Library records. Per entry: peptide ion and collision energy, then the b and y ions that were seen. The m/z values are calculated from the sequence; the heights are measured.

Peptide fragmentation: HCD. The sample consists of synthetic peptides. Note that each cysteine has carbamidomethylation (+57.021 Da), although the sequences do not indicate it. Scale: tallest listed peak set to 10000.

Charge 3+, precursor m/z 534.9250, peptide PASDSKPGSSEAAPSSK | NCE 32
147.113 / 856 (y1+)
169.097 / 4993 (b2+)
209.618 / 94 (y4++)
234.145 / 1311 (y2+)
256.129 / 1060 (b3+)
321.177 / 484 (y3+)
342.172 / 285 (b7++)
370.682 / 115 (b8++)
371.156 / 1313 (b4+)
414.198 / 220 (b9++)
418.230 / 4866 (y4+)
458.188 / 888 (b5+)
489.267 / 1087 (y5+)
509.246 / 3933 (y11++)
522.236 / 532 (b11++)
557.754 / 974 (b12++)
560.304 / 1626 (y6+)
573.293 / 878 (y12++)
586.283 / 1023 (b6+)
593.273 / 765 (b13++)
616.810 / 2712 (y13++)
674.323 / 1204 (y14++)
689.346 / 663 (y7+)
717.839 / 10000 (y15++)
753.358 / 8823 (y16++)
776.378 / 886 (y8+)
827.389 / 137 (b9+)
863.411 / 671 (y9+)
920.432 / 1144 (y10+)
1017.485 / 9692 (y11+)
1114.501 / 168 (b12+)
1185.538 / 470 (b13+)

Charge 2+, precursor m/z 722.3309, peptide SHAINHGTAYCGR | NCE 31
175.119 / 270 (y1+)
225.098 / 7856 (b2+)
232.140 / 402 (y2+)
296.135 / 10000 (b3+)
392.171 / 591 (y3+)
409.219 / 2068 (b4+)
461.203 / 745 (y8++)
518.225 / 743 (y9++)
523.262 / 1488 (b5+)
555.234 / 307 (y4+)
574.767 / 311 (y10++)
610.285 / 3657 (y11++)
626.271 / 984 (y5+)
660.321 / 1008 (b6+)
678.815 / 1691 (y12++)
717.343 / 318 (b7+)
727.319 / 1321 (y6+)
784.341 / 6143 (y7+)
889.427 / 327 (b9+)
921.400 / 5259 (y8+)
1035.443 / 7607 (y9+)
1052.491 / 302 (b10+)
1148.527 / 4268 (y10+)
1219.564 / 3640 (y11+)

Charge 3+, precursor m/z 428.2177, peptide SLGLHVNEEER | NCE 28
175.119 / 397 (y1+)
201.123 / 1180 (b2+)
258.145 / 113 (b3+)
304.162 / 818 (y2+)
433.204 / 299 (y3+)
456.712 / 5210 (y7++)
508.288 / 59 (b5+)
513.254 / 499 (y8++)
541.765 / 10000 (y9++)
562.247 / 323 (y4+)
598.307 / 1166 (y10++)
607.356 / 30 (b6+)
676.290 / 1906 (y5+)
775.358 / 1976 (y6+)
912.417 / 340 (y7+)

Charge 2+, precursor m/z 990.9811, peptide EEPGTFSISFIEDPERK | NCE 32
147.113 / 132 (y1+)
259.092 / 797 (b2+)
303.214 / 748 (y2+)
514.214 / 411 (b5+)
529.309 / 10000 (y4+)
644.336 / 1298 (y5+)
661.283 / 261 (b6+)
734.378 / 260 (y12++)
748.315 / 110 (b7+)
773.379 / 1494 (y6+)
784.901 / 165 (y13++)
813.412 / 142 (y14++)
861.399 / 160 (b8+)
861.938 / 4900 (y15++)
886.463 / 1467 (y7+)
926.460 / 109 (y16++)
948.431 / 88 (b9+)
1033.531 / 1526 (y8+)
1120.563 / 4827 (y9+)
1233.647 / 1393 (y10+)
1320.679 / 2581 (y11+)
1467.748 / 1299 (y12+)
1568.796 / 311 (y13+)
1625.817 / 371 (y14+)
1722.870 / 445 (y15+)

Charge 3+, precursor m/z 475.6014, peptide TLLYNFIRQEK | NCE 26
147.113 / 90 (y1+)
215.139 / 1252 (b2+)
276.155 / 17 (y2+)
328.223 / 94 (b3+)
410.737 / 41 (y6++)
467.759 / 534 (y7++)
549.291 / 2362 (y8++)
560.315 / 144 (y4+)
605.833 / 10000 (y9++)
662.375 / 910 (y10++)
673.399 / 176 (y5+)
820.468 / 185 (y6+)
934.510 / 383 (y7+)
1097.574 / 59 (y8+)

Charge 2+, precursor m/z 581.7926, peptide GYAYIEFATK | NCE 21
147.113 / 497 (y1+)
221.092 / 10000 (b2+)
248.160 / 870 (y2+)
292.129 / 8589 (b3+)
319.198 / 611 (y3+)
354.700 / 102 (y6++)
436.232 / 800 (y7++)
455.193 / 2030 (b4+)
466.266 / 1239 (y4+)
471.750 / 2343 (y8++)
553.282 / 399 (y9++)
568.277 / 1003 (b5+)
595.309 / 3403 (y5+)
697.319 / 289 (b6+)
708.393 / 5532 (y6+)
844.388 / 132 (b7+)
871.456 / 5908 (y7+)
915.425 / 211 (b8+)
942.493 / 6323 (y8+)
1016.472 / 123 (b9+)

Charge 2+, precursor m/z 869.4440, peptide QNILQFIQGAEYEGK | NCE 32
147.113 / 515 (y1+)
204.134 / 3347 (y2+)
243.109 / 10000 (b2+)
333.177 / 2052 (y3+)
356.193 / 9170 (b3+)
469.277 / 2333 (b4+)
496.240 / 4595 (y4+)
597.336 / 869 (b5+)
625.283 / 2847 (y5+)
696.320 / 1917 (y6+)
744.404 / 1058 (b6+)
753.341 / 8677 (y7+)
857.488 / 465 (b7+)
881.400 / 5288 (y8+)
994.484 / 7109 (y9+)
1141.552 / 9604 (y10+)
1269.611 / 4846 (y11+)
1382.695 / 4080 (y12+)
1495.779 / 1041 (y13+)

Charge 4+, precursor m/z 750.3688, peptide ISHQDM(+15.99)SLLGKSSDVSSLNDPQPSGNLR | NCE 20
175.119 / 392 (y1+)
322.180 / 4260 (y6++)
402.246 / 282 (y3+)
434.735 / 8521 (y8++)
459.267 / 495 (y4+)
492.249 / 1171 (y9++)
521.255 / 335 (b9++)
546.299 / 451 (y5+)
549.270 / 429 (y10++)
643.352 / 10000 (y6+)
649.328 / 301 (y12++)
657.330 / 472 (b12++)
672.662 / 323 (b19+++)
700.846 / 388 (b13++)
711.004 / 1982 (b20+++)
728.713 / 322 (y21+++)
743.355 / 1429 (b21+++)
758.359 / 880 (b14++)
771.411 / 676 (y7+)
786.041 / 360 (b22+++)
807.893 / 2257 (b15++)
847.403 / 302 (b24+++)
851.409 / 1450 (b16++)
868.464 / 5122 (y8+)
886.924 / 605 (y17++)
894.925 / 1863 (b17++)
928.419 / 608 (b8+)
933.451 / 301 (y26+++)
951.467 / 1299 (b18++)
983.490 / 825 (y9+)
1008.489 / 1387 (b19++)
1041.503 / 607 (b9+)
1066.002 / 8491 (b20++)
1097.533 / 882 (y10+)
1098.525 / 609 (b10+)
1178.558 / 1620 (b22++)

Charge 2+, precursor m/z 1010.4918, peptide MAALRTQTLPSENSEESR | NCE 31
175.119 / 3218 (y1+)
262.151 / 10000 (y2+)
274.122 / 2328 (b3+)
391.194 / 3291 (y3+)
520.236 / 415 (y4+)
543.307 / 2573 (b5+)
607.268 / 427 (y5+)
721.311 / 4468 (y6+)
873.461 / 758 (b8+)
937.386 / 656 (y8+)
986.545 / 7383 (b9+)
1034.438 / 9316 (y9+)
1147.523 / 2025 (y10+)
1248.570 / 2229 (y11+)
1299.673 / 2717 (b12+)
1376.629 / 641 (y12+)
1413.715 / 657 (b13+)
1477.677 / 767 (y13+)
1758.833 / 696 (b16+)

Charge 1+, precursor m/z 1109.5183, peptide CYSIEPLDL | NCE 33
247.129 / 1931 (y2+)
324.101 / 7310 (b2+)
360.213 / 1841 (y3+)
411.133 / 10000 (b3+)
457.266 / 8574 (y4+)

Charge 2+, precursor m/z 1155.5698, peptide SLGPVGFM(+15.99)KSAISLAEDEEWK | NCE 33
147.113 / 3398 (y1+)
258.145 / 1089 (b3+)
333.192 / 10000 (y2+)
462.235 / 1214 (y3+)
591.277 / 2563 (y4+)
658.356 / 852 (b7+)
706.304 / 2303 (y5+)
835.347 / 1453 (y6+)
906.384 / 4592 (y7+)
1019.468 / 2299 (y8+)
1055.512 / 2905 (y19++)
1091.555 / 1355 (b11+)
1106.500 / 4771 (y9+)
1219.584 / 2422 (y10+)
1290.621 / 2263 (y11+)
1377.653 / 3071 (y12+)
1505.748 / 841 (y13+)

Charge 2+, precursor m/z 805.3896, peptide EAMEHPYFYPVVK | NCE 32
147.113 / 4617 (y1+)
201.087 / 2081 (b2+)
246.181 / 5225 (y2+)
332.127 / 841 (b3+)
345.250 / 646 (y3+)
442.302 / 6924 (y4+)
461.170 / 552 (b4+)
506.779 / 609 (y8++)
575.308 / 1052 (y9++)
584.742 / 1047 (b9++)
598.229 / 4436 (b5+)
605.366 / 1669 (y5+)
633.268 / 1216 (b10++)
639.830 / 433 (y10++)
695.282 / 671 (b6+)
705.350 / 617 (y11++)
752.434 / 1221 (y6+)
858.345 / 1283 (b7+)
915.497 / 1107 (y7+)
1005.413 / 3882 (b8+)
1012.550 / 10000 (y8+)
1149.609 / 1239 (y9+)
1168.477 / 8232 (b9+)
1265.530 / 459 (b10+)
1278.652 / 460 (y10+)
1364.598 / 3010 (b11+)